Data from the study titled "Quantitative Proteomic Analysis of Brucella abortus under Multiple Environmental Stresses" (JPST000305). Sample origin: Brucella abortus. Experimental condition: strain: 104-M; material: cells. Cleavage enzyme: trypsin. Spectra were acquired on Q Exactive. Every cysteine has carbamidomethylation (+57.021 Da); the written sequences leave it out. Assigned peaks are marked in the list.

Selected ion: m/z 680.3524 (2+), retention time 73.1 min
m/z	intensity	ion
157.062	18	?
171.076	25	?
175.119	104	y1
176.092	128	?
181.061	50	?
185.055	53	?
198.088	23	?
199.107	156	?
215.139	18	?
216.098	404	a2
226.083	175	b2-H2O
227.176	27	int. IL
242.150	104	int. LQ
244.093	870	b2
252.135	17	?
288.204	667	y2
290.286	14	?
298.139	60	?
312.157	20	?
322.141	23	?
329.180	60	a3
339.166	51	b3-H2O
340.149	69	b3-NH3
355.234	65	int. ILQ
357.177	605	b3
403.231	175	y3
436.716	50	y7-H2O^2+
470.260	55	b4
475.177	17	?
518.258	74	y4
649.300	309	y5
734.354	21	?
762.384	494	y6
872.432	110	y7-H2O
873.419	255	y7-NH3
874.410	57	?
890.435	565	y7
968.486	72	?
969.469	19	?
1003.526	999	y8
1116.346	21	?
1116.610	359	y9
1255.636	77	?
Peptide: NEILQLMDDLR (prob. 99%)
Chemical formula: C57H98N16O20S; Mass error: +2.8 ppm; Intensity explained: 88%; Backbone bonds with an ion: 9 of 10; Protein: Lipoyl synthase (lipA, Q57D15); Location: 234-244; Protein's organism: Brucella abortus; Precursor neutral mass: 1358.690 Da; Residues the ladder does not order: N1-E2